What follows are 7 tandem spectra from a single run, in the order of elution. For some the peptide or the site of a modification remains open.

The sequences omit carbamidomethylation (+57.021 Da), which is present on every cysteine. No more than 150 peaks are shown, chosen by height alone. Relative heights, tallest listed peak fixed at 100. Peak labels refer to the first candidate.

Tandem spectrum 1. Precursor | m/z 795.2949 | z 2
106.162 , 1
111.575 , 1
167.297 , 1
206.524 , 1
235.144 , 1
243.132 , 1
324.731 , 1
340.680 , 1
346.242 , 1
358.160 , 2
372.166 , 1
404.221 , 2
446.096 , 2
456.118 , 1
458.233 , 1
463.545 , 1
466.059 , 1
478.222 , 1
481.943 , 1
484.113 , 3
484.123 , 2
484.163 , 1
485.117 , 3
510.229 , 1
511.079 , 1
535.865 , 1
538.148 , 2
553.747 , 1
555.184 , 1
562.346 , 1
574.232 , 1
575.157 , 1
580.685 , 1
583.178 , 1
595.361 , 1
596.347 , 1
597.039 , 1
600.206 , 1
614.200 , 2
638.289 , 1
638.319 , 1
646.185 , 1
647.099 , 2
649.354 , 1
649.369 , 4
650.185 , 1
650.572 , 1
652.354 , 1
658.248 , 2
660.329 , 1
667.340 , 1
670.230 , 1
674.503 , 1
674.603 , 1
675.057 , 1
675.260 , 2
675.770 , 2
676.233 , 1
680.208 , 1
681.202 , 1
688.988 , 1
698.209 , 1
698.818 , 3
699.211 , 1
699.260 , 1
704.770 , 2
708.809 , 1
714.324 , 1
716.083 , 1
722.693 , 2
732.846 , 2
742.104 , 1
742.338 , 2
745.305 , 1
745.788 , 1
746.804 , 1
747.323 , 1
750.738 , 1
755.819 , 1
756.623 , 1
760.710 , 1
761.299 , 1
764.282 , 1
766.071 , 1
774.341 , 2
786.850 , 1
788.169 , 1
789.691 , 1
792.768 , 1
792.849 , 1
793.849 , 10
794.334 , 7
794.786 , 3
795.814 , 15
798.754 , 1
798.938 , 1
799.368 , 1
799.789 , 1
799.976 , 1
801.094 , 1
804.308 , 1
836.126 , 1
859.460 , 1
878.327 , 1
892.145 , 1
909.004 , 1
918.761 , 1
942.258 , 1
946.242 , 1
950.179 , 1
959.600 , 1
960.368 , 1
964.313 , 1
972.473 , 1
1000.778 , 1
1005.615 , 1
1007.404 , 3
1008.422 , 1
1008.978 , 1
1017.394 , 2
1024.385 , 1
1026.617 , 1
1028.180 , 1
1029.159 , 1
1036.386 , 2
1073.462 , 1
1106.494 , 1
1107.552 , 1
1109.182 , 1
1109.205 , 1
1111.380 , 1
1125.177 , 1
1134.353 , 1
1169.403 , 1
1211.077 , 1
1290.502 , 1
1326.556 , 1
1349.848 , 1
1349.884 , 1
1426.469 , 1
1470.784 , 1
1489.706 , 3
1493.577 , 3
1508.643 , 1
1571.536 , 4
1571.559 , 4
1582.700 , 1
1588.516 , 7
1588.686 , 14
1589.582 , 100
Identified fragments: 346.242: y3 +AKK | 649.354: y6 +SES | 1007.404: y8 +DY(+79.97) | 1106.494: y9 +V | 553.747: y9²⁺ | 675.260: y10²⁺ +Y(+79.97) | 484.113: b3 +(-17.03)-QEY(+79.97) | 583.178: b4 +V | 698.209: b5 +D | 680.208: b5-H2O | 1426.469: b11-NH3 | 456.118: a3 | 555.184: a4 | 1589.582: precursor | 699.211: b5 M+1
Best candidate: (-17.03)-QEY(+79.97)VDY(+79.97)SESAKK
Estimated confidence: moderate
Alternatives: (-17.03)-QEY(+79.97)VDYSES(+79.97)AKK (very weak); (-17.03)-QEY(+79.97)VDYS(+79.97)ESAKK (very weak)
These differ only in where the modification sits.

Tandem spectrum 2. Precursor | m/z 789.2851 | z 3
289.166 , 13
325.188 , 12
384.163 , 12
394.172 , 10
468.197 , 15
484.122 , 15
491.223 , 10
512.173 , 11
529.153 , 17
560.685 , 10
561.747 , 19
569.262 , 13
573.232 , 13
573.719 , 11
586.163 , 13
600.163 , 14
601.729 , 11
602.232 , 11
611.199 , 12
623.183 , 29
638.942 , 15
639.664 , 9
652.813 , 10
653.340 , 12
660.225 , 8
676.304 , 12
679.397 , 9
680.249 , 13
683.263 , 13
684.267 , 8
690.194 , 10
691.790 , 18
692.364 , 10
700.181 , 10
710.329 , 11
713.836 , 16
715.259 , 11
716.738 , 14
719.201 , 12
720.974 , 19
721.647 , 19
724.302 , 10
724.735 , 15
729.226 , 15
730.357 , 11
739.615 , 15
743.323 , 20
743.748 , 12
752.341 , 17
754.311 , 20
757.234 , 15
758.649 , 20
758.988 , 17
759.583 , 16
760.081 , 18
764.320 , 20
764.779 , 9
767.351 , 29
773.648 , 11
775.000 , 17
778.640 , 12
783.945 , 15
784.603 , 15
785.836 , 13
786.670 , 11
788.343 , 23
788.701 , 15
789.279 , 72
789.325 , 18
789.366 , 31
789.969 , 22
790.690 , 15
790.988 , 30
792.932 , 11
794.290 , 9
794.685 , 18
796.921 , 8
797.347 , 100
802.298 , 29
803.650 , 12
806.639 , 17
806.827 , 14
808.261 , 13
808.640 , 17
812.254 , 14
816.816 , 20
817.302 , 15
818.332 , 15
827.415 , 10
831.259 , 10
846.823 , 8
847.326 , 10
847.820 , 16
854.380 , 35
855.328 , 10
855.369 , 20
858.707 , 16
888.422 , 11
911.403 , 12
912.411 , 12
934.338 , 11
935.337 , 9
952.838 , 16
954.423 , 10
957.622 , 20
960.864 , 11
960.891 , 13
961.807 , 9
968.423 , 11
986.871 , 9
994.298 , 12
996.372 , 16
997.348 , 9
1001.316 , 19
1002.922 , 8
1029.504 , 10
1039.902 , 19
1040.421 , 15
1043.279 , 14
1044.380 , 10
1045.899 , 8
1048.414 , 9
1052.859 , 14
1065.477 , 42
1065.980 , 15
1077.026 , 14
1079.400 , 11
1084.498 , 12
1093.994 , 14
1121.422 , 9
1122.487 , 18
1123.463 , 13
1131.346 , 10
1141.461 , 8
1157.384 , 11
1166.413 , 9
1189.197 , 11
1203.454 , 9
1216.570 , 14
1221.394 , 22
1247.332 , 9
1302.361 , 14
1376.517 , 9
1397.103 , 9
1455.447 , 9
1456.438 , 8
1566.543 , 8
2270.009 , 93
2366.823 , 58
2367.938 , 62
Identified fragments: 289.166: y3 +GGR | 710.329: y8 | 767.351: y9 +G | 854.380: y10 +S | 911.403: y11 +G | 968.423: y12 +G | 1065.477: y13 +P | 1122.487: y14 +G | 561.747: y14²⁺ | 683.263: y15²⁺ +Y(+79.97) | 1001.316: b10 | 1455.447: b14 | 816.816: y19-H2O²⁺ | 817.302: y19-NH3²⁺ | 986.871: y21-H2O²⁺ | 1044.380: y23-NH3²⁺ | 812.254: b8-H2O | 912.411: y11 M+1 | 1456.438: b14 M+1
Best candidate: NM(+15.99)GGPY(+79.97)GGGNY(+79.97)GPGGSGGSGGYGGR
Estimated confidence: strong
Alternatives: nothing close
Precursor error: +3.3 ppm
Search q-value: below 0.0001

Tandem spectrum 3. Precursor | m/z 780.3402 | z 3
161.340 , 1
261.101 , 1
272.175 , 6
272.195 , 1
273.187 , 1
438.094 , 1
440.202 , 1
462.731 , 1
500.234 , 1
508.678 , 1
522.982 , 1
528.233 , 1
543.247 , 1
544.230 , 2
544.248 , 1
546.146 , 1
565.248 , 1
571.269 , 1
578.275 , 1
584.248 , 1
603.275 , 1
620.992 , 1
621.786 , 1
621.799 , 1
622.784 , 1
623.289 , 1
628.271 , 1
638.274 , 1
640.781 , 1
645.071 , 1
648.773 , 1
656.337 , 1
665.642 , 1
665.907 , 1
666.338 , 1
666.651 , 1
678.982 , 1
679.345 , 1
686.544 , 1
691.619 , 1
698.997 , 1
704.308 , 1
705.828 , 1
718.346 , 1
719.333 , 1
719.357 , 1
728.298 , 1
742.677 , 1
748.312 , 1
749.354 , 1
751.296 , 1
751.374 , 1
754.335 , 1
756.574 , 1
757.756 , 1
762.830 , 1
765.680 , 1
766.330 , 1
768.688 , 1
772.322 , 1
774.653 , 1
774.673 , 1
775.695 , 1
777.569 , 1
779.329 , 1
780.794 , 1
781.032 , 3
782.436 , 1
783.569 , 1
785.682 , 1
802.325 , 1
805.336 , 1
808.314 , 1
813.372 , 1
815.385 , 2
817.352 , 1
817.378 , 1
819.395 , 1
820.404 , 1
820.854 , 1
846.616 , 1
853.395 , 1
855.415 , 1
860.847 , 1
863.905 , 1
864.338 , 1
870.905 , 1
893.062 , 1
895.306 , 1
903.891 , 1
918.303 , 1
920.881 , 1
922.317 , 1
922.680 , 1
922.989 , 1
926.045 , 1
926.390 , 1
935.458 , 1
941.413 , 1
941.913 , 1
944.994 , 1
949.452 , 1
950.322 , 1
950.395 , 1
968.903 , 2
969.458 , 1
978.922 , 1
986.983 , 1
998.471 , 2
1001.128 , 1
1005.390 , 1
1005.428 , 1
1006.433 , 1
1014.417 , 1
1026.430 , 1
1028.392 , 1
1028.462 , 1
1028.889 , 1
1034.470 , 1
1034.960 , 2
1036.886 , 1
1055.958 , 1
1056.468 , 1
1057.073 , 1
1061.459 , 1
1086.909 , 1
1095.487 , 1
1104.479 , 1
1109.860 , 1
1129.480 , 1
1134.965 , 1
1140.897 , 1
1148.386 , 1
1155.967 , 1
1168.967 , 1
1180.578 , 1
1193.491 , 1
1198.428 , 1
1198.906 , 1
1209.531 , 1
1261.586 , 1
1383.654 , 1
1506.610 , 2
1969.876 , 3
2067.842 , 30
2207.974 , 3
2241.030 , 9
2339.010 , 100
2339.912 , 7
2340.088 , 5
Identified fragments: 272.175: y2 +PR | 718.346: y6 | 815.385: y7 +P | 500.234: y9²⁺ +PS | 941.413: y16²⁺ | 1005.428: y17²⁺ +Q | 1055.958: y18²⁺ +T | 704.308: y18³⁺ | 2207.974: y19 +P | 1104.479: y19²⁺ | 762.830: b13²⁺ | 2067.842: b18 | 1095.487: y19-H2O²⁺ | 440.202: b4-H2O | 578.275: b10-H2O²⁺ | 621.786: b11-H3PO4²⁺ | 1506.610: b13-H2O | 802.325: b14-H2O²⁺ | 903.891: b16-NH3²⁺ | 1969.876: b18-H3PO4 | 774.673: precursor-NH3³⁺ | 2339.010: precursor | 941.913: y16²⁺ M+1
Best candidate: MPTQSEEEKLS(+79.97)PSPTTEDPR
Estimated confidence: very weak
Alternatives: MPTQSEEEKLSPS(+79.97)PTTEDPR (very weak)
These differ only in where the modification sits.

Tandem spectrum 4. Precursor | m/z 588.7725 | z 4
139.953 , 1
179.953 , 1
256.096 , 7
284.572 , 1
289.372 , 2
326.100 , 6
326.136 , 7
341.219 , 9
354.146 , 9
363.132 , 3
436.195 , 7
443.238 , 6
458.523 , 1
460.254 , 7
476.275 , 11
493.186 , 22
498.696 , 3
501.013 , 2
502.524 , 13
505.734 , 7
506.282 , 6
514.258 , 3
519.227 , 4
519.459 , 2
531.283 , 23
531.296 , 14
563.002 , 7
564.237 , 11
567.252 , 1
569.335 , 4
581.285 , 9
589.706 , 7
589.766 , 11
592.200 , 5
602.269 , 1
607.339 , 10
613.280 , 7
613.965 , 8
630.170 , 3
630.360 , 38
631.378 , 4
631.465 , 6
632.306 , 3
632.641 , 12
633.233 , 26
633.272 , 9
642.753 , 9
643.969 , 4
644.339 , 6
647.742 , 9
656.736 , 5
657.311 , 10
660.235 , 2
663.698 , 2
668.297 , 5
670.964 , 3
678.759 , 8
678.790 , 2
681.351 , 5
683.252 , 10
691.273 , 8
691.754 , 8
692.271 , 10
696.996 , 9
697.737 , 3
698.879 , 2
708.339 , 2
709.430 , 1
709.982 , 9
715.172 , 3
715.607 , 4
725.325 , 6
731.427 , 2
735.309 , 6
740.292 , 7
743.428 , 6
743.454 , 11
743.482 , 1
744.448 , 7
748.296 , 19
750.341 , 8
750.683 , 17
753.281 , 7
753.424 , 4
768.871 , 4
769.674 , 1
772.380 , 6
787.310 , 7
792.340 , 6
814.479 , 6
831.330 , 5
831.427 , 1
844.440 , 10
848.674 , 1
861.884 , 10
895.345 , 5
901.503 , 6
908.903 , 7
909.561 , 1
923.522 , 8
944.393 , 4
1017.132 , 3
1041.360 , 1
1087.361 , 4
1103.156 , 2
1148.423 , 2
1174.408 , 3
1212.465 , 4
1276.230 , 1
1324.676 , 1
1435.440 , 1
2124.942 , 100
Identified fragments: 460.254: y4 | 531.283: y5 +A | 630.360: y6 +V | 743.454: y7 +L | 814.479: y8 +A | 476.275: y9²⁺ +H | 613.280: y16³⁺ | 632.306: y17³⁺ +G | 2124.942: y19 +DD | 514.258: y5-NH3 | 326.136: b3-NH3 | 692.271: b12-H2O²⁺ | 341.219: int LVAG
Best candidate: NIDDGTSDRPY(+79.97)SHALVAGIDR
Estimated confidence: moderate
Alternatives: nothing close

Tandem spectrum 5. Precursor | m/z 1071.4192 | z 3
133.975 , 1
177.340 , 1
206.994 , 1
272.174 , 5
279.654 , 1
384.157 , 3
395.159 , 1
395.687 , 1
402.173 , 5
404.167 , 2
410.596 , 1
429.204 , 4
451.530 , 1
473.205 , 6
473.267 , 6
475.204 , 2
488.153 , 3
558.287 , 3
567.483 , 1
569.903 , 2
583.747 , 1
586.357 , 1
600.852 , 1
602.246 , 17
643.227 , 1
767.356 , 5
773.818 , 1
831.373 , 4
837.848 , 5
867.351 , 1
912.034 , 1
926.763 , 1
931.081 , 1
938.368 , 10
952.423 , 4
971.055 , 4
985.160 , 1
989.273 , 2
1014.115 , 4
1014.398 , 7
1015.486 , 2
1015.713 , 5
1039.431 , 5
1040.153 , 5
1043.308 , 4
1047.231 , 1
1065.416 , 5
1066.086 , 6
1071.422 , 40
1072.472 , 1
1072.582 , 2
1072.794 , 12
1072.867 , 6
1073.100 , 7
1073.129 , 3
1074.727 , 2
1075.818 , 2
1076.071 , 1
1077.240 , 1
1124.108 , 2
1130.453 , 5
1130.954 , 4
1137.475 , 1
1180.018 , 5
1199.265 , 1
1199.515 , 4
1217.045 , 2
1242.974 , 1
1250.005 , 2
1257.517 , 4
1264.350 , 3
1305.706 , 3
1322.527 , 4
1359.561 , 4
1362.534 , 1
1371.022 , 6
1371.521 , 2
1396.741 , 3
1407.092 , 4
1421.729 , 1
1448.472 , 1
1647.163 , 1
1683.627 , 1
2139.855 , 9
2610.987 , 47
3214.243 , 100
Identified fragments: 272.174: y2 +PR | 837.848: y13²⁺ | 1130.453: y18²⁺ | 2610.987: y21 +PSS(+79.97) | 402.173: b3 +(+42.01)-MEV | 473.205: b4 +A | 602.246: b5 +E | 384.157: b3-H2O | 952.423: b9-H3PO4 | 1065.416: precursor-H2O³⁺ | 1071.422: precursor³⁺ | 1130.954: y18²⁺ M+1
Best candidate: (+42.01)-MEVAEPSS(+79.97)PTEEEEEEEEHS(+79.97)AEPRPR
Estimated confidence: moderate
Alternatives: (+42.01)-MEVAEPS(+79.97)SPTEEEEEEEEHS(+79.97)AEPRPR (very weak); (+42.01)-MEVAEPSS(+79.97)PT(+79.97)EEEEEEEEHSAEPRPR (very weak)
These differ only in where the modification sits.

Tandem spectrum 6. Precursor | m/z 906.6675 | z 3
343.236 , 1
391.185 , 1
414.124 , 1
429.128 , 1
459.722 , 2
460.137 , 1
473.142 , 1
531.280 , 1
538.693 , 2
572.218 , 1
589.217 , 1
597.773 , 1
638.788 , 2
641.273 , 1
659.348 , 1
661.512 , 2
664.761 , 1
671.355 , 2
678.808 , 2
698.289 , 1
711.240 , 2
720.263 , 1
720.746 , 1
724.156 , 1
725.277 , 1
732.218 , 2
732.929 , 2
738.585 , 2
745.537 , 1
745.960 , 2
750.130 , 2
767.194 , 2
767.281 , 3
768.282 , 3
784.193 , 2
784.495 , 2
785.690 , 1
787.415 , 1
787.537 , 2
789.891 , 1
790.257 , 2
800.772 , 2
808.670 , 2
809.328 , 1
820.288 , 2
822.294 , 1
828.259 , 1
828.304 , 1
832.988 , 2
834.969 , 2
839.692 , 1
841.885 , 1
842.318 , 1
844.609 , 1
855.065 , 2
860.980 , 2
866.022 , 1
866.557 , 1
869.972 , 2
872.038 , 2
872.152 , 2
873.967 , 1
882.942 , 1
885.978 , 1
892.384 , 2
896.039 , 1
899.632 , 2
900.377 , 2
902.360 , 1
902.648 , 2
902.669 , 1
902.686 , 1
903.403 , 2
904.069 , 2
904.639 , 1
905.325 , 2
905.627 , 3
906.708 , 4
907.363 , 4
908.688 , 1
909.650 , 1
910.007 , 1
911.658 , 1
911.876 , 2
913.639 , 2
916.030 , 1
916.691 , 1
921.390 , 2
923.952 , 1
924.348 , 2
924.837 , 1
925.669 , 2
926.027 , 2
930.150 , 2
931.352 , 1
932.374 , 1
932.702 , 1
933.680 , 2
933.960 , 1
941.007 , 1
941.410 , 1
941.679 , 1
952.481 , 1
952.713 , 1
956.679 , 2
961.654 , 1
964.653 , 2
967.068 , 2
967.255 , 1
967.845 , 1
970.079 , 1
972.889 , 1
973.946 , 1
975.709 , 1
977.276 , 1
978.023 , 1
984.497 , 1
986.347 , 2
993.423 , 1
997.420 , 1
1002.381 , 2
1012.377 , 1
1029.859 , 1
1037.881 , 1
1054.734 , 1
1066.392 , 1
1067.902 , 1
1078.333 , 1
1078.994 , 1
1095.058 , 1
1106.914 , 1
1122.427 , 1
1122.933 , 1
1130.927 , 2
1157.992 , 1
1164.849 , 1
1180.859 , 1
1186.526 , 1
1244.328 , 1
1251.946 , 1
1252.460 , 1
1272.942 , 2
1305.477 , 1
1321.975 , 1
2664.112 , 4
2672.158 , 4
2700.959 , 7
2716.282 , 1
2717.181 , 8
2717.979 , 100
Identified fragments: 698.289: y6 | 538.693: y10²⁺ | 1037.881: y18²⁺ | 1066.392: y19²⁺ +G | 1251.946: y21²⁺ +Y(+79.97)Q | 921.390: y9-H3PO4
Best candidate: NTY(+79.97)QGFNGMDRDYGPGS(+79.97)YGGMDR
Estimated confidence: weak
Alternatives: NTY(+79.97)QGFNGMDRDY(+79.97)GPGSYGGMDR (very weak); NT(+79.97)YQGFNGMDRDYGPGS(+79.97)YGGMDR (very weak)
These differ only in where the modification sits.

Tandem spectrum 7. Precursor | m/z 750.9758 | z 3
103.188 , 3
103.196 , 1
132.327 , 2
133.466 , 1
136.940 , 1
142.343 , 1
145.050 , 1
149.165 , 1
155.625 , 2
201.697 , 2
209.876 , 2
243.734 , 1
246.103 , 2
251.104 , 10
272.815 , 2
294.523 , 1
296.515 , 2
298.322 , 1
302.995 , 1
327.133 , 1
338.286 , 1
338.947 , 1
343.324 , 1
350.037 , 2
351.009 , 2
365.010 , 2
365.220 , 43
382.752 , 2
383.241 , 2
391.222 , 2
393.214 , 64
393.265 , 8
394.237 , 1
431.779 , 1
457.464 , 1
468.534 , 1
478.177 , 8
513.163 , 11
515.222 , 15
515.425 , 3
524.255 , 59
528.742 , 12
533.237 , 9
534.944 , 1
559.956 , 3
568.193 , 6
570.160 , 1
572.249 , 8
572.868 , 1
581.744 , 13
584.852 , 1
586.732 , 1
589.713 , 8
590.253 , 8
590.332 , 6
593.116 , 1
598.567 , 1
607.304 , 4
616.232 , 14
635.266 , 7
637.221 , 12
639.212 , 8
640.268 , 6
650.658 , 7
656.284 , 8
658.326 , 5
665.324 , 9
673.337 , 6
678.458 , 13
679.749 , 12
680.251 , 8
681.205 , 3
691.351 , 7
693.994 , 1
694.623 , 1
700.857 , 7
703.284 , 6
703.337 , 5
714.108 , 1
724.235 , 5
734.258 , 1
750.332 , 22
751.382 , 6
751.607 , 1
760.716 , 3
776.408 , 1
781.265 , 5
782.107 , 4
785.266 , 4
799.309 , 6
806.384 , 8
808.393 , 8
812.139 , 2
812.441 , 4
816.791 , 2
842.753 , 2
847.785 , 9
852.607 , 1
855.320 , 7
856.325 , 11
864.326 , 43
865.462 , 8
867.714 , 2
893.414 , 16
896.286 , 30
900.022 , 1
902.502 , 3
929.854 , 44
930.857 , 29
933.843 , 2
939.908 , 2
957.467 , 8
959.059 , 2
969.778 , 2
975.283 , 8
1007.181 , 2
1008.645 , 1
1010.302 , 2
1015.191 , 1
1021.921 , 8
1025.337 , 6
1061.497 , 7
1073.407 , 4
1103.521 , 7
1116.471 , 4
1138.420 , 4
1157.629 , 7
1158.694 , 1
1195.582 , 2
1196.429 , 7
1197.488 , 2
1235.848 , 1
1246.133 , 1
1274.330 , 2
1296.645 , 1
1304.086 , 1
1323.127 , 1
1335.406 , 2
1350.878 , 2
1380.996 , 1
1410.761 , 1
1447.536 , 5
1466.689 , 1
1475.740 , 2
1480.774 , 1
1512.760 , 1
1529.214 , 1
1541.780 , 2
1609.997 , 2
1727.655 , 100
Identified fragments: 724.235: y5 | 781.265: y6 +G | 896.286: y7 +D | 1025.337: y8 +E | 513.163: y8²⁺ | 1138.420: y9 +L | 679.749: y11²⁺ +YG | 1727.655: y15 | 864.326: y15²⁺ | 929.854: y16²⁺ +M | 1021.921: y18²⁺ +AI | 393.214: b4 | 524.255: b5 +M | 806.384: b8 +PGQ | 893.414: b9 +S | 589.713: y10-NH3²⁺ | 855.320: y15-H2O²⁺ | 365.220: a4 | 251.104: int SY | 533.237: int PGQSY | 590.253: int PGQSYG | 680.251: y11²⁺ M+1
Best candidate: (-17.03)-QPAIMPGQSYGLEDGSCSY(+79.97)K
Estimated confidence: very strong
Alternatives: nothing close
Precursor error: +2.0 ppm

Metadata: The sample material stems from Homo sapiens. Proteolytic enzyme: trypsin.